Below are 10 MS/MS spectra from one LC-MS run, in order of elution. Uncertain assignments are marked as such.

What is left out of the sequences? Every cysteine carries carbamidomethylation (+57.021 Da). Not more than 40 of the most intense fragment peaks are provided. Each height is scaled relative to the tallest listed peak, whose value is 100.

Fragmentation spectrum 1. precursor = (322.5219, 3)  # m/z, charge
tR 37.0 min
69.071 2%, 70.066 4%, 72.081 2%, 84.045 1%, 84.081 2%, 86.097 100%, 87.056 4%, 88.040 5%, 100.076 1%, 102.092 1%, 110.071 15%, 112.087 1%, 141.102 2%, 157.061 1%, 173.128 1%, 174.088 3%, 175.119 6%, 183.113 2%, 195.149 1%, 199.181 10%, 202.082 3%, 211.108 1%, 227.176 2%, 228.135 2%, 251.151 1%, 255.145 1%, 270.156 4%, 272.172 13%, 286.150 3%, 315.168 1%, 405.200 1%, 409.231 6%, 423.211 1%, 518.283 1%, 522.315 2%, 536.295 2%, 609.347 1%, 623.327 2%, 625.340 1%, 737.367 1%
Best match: unidentified

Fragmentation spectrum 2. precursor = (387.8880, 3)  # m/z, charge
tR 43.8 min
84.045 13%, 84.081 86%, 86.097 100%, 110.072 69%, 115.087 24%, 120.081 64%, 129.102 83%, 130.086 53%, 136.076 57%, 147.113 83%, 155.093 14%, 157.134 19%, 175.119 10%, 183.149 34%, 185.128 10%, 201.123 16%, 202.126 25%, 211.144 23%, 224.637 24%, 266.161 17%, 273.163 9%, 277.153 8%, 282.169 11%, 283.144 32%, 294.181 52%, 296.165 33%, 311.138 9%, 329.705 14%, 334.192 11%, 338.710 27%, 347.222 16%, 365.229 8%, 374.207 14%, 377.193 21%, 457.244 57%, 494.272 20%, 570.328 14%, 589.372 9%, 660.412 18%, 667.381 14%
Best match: HKVEPIYFK selected as M+1
P(correct): 99%
Molecular formula: C57H85N13O13
Cleavages seen: 7 of 8
Species: Taeniopygia guttata
Ion assignments:
84.045 13% E-H2O immonium, 84.081 86% K-NH3 immonium, 86.097 100% L/I immonium, 110.072 69% H immonium, 115.087 24% none, 120.081 64% F immonium, 129.102 83% y1-H2O, 130.086 53% y1-NH3, 136.076 57% Y immonium, 147.113 83% y1, 155.093 14% none, 157.134 19% none, 175.119 10% none, 183.149 34% int PI-CO, 185.128 10% none, 201.123 16% none, 202.126 25% none, 211.144 23% int PI, 224.637 24% none, 266.161 17% b2, 273.163 9% none, 277.153 8% y2-NH3, 282.169 11% none, 283.144 32% int YF-CO, 294.181 52% y2, 296.165 33% b5²⁺, 311.138 9% int YF, 329.705 14% none, 334.192 11% y5²⁺, 338.710 27% none, 347.222 16% b3-H2O, 365.229 8% b3, 374.207 14% int PIY, 377.193 21% none, 457.244 57% y3, 494.272 20% b4, 570.328 14% y4, 589.372 9% none, 660.412 18% none, 667.381 14% y5

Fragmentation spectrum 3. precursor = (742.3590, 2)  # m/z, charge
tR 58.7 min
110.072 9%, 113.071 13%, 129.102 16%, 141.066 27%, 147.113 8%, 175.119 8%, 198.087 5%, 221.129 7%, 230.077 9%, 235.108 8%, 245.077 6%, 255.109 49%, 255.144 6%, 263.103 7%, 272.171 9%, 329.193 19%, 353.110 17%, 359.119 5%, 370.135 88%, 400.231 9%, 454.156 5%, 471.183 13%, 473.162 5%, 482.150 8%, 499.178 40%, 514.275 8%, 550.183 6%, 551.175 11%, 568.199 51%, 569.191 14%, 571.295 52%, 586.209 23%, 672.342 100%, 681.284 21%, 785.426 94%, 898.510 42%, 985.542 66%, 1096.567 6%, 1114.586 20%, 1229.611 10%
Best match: (+26)-GGNDESLLTGNAGPR
P(correct): 90%
Cleavages seen: 13 of 14
Ion assignments:
110.072 9% none, 113.071 13% a2, 129.102 16% none, 141.066 27% b2, 147.113 8% none, 175.119 8% y1, 198.087 5% none, 221.129 7% none, 230.077 9% int ND, 235.108 8% none, 245.077 6% int DE, 255.109 49% b3, 255.144 6% y2-NH3, 263.103 7% none, 272.171 9% y2, 329.193 19% y3, 353.110 17% b4-NH3, 359.119 5% int NDE, 370.135 88% b4, 400.231 9% y4, 454.156 5% none, 471.183 13% a5, 473.162 5% none, 482.150 8% b5-NH3, 499.178 40% b5, 514.275 8% y5, 550.183 6% none, 551.175 11% none, 568.199 51% b6-H2O, 569.191 14% none, 571.295 52% y6, 586.209 23% b6, 672.342 100% y7, 681.284 21% b7-H2O, 785.426 94% y8, 898.510 42% y9, 985.542 66% y10, 1096.567 6% y11-H2O, 1114.586 20% y11, 1229.611 10% y12

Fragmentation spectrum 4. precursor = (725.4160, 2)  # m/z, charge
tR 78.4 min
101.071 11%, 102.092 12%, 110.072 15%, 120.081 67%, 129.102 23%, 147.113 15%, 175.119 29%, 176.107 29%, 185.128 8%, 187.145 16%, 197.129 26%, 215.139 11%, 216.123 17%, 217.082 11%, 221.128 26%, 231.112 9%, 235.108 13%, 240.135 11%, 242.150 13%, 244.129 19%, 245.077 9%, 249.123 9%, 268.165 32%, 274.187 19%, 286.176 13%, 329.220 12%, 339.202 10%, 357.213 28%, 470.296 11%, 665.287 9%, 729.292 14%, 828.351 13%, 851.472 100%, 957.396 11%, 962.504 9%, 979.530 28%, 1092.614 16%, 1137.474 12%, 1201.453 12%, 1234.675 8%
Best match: LTAALQPTHLEVR selected as M+1
P(correct): 99%
Molecular formula: C64H109N19O19
Cleavages seen: 7 of 12
Species: Taeniopygia guttata
Ion assignments:
101.071 11% Q immonium, 102.092 12% none, 110.072 15% H immonium, 120.081 67% none, 129.102 23% none, 147.113 15% none, 175.119 29% y1, 176.107 29% none, 185.128 8% int AL, 187.145 16% a2, 197.129 26% b2-H2O, 215.139 11% b2, 216.123 17% none, 217.082 11% none, 221.128 26% none, 231.112 9% none, 235.108 13% none, 240.135 11% none, 242.150 13% int LQ, 244.129 19% int TAA, 245.077 9% none, 249.123 9% none, 268.165 32% b3-H2O, 274.187 19% y2, 286.176 13% b3, 329.220 12% a4, 339.202 10% b4-H2O, 357.213 28% b4, 470.296 11% b5, 665.287 9% none, 729.292 14% none, 828.351 13% none, 851.472 100% y7, 957.396 11% none, 962.504 9% y8-NH3, 979.530 28% y8, 1092.614 16% y9, 1137.474 12% none, 1201.453 12% none, 1234.675 8% none

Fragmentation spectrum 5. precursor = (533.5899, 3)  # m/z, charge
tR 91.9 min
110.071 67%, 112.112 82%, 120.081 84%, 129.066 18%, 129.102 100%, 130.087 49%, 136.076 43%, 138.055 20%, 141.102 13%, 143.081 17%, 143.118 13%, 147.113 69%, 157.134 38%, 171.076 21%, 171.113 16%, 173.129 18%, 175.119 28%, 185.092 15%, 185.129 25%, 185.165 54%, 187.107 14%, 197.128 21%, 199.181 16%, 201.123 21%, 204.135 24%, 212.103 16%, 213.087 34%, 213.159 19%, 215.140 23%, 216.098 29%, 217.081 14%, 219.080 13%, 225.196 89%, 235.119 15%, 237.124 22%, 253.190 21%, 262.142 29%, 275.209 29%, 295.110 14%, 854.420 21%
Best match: none found

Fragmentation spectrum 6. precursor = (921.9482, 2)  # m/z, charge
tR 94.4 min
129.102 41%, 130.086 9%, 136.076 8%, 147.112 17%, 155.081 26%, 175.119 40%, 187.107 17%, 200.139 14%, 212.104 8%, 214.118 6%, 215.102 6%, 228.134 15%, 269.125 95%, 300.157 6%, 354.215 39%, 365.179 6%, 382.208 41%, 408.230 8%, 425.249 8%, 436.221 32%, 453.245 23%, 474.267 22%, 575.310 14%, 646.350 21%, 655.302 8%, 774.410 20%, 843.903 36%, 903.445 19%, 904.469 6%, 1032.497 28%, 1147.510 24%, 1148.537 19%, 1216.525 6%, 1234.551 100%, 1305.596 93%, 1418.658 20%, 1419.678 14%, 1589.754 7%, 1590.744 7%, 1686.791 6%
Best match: GVPGNLASDEEQATGLER
P(correct): 99%
Molecular formula: C75H123N23O31
Cleavages seen: 13 of 17
Species: Taeniopygia guttata
Peptide ends: one end was not made by the enzyme
Ion assignments:
129.102 41% a2, 130.086 9% none, 136.076 8% none, 147.112 17% none, 155.081 26% int PG, 175.119 40% y1, 187.107 17% none, 200.139 14% int NL-CO, 212.104 8% none, 214.118 6% none, 215.102 6% none, 228.134 15% int NL, 269.125 95% int PGN, 300.157 6% int GLE, 354.215 39% none, 365.179 6% none, 382.208 41% int PGNL, 408.230 8% none, 425.249 8% none, 436.221 32% none, 453.245 23% int PGNLA, 474.267 22% y4, 575.310 14% y5, 646.350 21% y6, 655.302 8% none, 774.410 20% y7, 843.903 36% y16²⁺, 903.445 19% y8, 904.469 6% none, 1032.497 28% y9, 1147.510 24% y10, 1148.537 19% none, 1216.525 6% y11-H2O, 1234.551 100% y11, 1305.596 93% y12, 1418.658 20% y13, 1419.678 14% none, 1589.754 7% y15, 1590.744 7% y15+i, 1686.791 6% y16

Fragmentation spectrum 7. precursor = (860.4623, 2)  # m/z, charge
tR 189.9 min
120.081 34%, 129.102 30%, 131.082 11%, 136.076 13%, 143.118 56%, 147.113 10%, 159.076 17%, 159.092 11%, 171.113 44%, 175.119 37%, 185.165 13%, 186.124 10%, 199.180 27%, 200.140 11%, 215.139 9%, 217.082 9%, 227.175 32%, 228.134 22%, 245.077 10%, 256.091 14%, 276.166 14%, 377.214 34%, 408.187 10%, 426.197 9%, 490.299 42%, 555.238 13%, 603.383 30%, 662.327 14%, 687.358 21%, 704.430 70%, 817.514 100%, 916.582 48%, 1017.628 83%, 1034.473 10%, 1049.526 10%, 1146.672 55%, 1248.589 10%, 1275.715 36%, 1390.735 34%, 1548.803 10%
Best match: GLGTDEETVLTILTTR selected as M+1
P(correct): 99%
Molecular formula: C73H127N19O28
Cleavages seen: 14 of 15
Species: Taeniopygia guttata
Ion assignments:
120.081 34% none, 129.102 30% none, 131.082 11% int GT-CO, 136.076 13% none, 143.118 56% a2, 147.113 10% none, 159.076 17% int GT, 159.092 11% none, 171.113 44% b2, 175.119 37% y1, 185.165 13% none, 186.124 10% none, 199.180 27% int IL-CO, 200.140 11% a3, 215.139 9% int LT, 217.082 9% int TD, 227.175 32% int IL, 228.134 22% b3, 245.077 10% int DE, 256.091 14% none, 276.166 14% y2, 377.214 34% y3, 408.187 10% none, 426.197 9% b5-H2O, 490.299 42% y4, 555.238 13% b6-H2O, 603.383 30% y5, 662.327 14% none, 687.358 21% y12-NH3²⁺, 704.430 70% y6, 817.514 100% y7, 916.582 48% y8, 1017.628 83% y9, 1034.473 10% none, 1049.526 10% none, 1146.672 55% y10, 1248.589 10% none, 1275.715 36% y11, 1390.735 34% y12, 1548.803 10% y14

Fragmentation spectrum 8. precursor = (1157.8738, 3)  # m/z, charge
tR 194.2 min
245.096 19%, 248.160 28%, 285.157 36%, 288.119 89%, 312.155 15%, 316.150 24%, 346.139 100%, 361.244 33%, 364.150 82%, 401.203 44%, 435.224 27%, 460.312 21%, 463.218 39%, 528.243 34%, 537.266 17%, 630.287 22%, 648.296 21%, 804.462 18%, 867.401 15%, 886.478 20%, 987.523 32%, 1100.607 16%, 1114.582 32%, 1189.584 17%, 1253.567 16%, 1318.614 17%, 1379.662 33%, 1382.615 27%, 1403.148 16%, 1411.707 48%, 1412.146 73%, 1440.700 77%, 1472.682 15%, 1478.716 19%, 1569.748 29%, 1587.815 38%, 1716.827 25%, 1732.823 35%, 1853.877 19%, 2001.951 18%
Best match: FSEVGQPM(ox)SFTLEFHFEPNDYFTNEVLTK selected as M+2
P(correct): 85%
Molecular formula: C160H225N35O50S
Cleavages seen: 11 of 28
Species: Taeniopygia guttata
Ion assignments:
245.096 19% int PM(ox), 248.160 28% y2, 285.157 36% int VGQ, 288.119 89% none, 312.155 15% none, 316.150 24% int SEV, 346.139 100% b3-H2O, 361.244 33% y3, 364.150 82% b3, 401.203 44% none, 435.224 27% a4, 460.312 21% y4, 463.218 39% b4, 528.243 34% none, 537.266 17% none, 630.287 22% b6-H2O, 648.296 21% b6, 804.462 18% none, 867.401 15% none, 886.478 20% none, 987.523 32% none, 1100.607 16% none, 1114.582 32% y9, 1189.584 17% none, 1253.567 16% none, 1318.614 17% none, 1379.662 33% none, 1382.615 27% none, 1403.148 16% y23-NH3²⁺, 1411.707 48% none, 1412.146 73% none, 1440.700 77% y12, 1472.682 15% none, 1478.716 19% none, 1569.748 29% y13, 1587.815 38% none, 1716.827 25% y14, 1732.823 35% none, 1853.877 19% y15, 2001.951 18% none

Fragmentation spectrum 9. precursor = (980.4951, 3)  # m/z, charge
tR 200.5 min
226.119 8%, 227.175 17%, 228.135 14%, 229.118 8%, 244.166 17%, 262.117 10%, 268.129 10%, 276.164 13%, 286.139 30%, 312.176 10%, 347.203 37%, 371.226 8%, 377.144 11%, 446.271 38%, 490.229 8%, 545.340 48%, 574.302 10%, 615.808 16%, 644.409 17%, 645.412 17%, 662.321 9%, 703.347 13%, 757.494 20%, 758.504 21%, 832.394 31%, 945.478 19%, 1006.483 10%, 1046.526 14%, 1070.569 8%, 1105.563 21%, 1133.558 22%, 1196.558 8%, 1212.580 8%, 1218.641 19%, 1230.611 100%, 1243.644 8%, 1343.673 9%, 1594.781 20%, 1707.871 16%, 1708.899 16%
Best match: GLDIENVQHVINFDLPSTIEEYVHR selected as M+2
P(correct): 98%
Molecular formula: C131H201N35O42
Cleavages seen: 13 of 24
Ion assignments:
226.119 8% none, 227.175 17% none, 228.135 14% int VQ, 229.118 8% int LD, 244.166 17% none, 262.117 10% int NF, 268.129 10% b3-H2O, 276.164 13% none, 286.139 30% b3, 312.176 10% y2, 347.203 37% none, 371.226 8% none, 377.144 11% int NFD, 446.271 38% none, 490.229 8% int INFD, 545.340 48% none, 574.302 10% y4, 615.808 16% y10²⁺, 644.409 17% none, 645.412 17% none, 662.321 9% none, 703.347 13% y5, 757.494 20% none, 758.504 21% none, 832.394 31% y6, 945.478 19% y7, 1006.483 10% b9, 1046.526 14% y8, 1070.569 8% none, 1105.563 21% b10, 1133.558 22% y9, 1196.558 8% none, 1212.580 8% none, 1218.641 19% b11, 1230.611 100% y10, 1243.644 8% none, 1343.673 9% none, 1594.781 20% b14, 1707.871 16% b15, 1708.899 16% none

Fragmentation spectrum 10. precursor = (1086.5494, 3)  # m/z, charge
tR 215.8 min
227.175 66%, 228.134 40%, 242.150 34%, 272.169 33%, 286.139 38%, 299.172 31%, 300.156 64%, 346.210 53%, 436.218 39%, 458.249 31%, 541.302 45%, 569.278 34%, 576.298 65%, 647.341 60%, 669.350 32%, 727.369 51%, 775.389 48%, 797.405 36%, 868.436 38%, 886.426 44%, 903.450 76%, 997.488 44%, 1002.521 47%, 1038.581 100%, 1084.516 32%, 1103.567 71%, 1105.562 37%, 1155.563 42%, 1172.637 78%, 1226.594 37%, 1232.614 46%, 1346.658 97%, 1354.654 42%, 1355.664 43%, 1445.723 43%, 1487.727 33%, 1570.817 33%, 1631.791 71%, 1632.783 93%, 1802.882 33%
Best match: no confident match

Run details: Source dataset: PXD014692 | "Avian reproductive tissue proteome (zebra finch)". The sample comes from Taeniopygia guttata. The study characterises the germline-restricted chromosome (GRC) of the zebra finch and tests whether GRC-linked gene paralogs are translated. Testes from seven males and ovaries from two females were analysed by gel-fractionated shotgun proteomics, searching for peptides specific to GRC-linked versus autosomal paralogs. Gonads dounced in RIPA buffer, 150 µg protein run on NuPAGE gel, 4 molecular-weight fractions per sample, in-gel trypsin digestion, StageTip desalting; EASY-nLC 1200 C18 215-min gradient, Q Exactive HF Top20 DDA, MaxQuant LFQ. Sample details: run type: fraction series; extract: RIPA buffer protein extract, SDS-PAGE in-gel tryptic digest. Digested with trypsin. Fragmentation technique: HCD.